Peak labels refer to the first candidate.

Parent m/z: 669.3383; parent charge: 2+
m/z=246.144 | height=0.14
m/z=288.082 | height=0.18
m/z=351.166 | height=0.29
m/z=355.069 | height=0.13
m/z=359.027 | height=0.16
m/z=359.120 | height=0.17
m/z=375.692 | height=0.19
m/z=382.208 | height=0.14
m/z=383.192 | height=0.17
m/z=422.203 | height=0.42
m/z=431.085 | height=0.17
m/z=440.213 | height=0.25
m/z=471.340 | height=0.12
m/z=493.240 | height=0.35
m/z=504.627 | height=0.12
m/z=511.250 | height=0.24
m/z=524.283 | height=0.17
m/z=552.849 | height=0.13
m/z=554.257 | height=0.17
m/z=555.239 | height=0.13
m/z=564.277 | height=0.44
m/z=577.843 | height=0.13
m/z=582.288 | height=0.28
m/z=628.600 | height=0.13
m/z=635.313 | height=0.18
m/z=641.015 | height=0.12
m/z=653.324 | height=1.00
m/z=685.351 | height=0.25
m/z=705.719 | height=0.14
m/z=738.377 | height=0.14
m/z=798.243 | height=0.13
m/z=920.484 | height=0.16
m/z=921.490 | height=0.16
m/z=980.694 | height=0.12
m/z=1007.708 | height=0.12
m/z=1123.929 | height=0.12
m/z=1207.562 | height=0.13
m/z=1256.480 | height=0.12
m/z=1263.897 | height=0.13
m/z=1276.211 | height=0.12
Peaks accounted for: y2 at 246.144; b4-H2O at 351.166; int(PAAAA) at 382.208; int(PVAD) at 383.192; b5-H2O at 422.203; b5 at 440.213; b6-H2O at 493.240; b6 at 511.250; int(PVADGN) at 554.257; b7-H2O at 564.277; b7 at 582.288; b8-H2O at 635.313; b8 at 653.324; y7 at 685.351; y8-H2O at 738.377; b11 at 920.484; b11 13C at 921.490
Peptide call: EPAAAAAAPVADGNL
Confidence in the match: 90%
Next best: none
Molecular formula: C57H92N16O21
Cleavages seen: 6 of 14
Protein: Thioredoxin reductase (CHLRE_07g355600v5, A0A2K3DLM9)
Species: Chlamydomonas reinhardtii
Order taken from the database: E1-A5, P9-A11, D12-G13, N14-L15

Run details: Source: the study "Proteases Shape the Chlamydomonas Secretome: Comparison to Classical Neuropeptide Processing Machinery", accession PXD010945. organism=Chlamydomonas reinhardtii. Proteins were digested with trypsin. Note that the instrument was Orbitrap Fusion.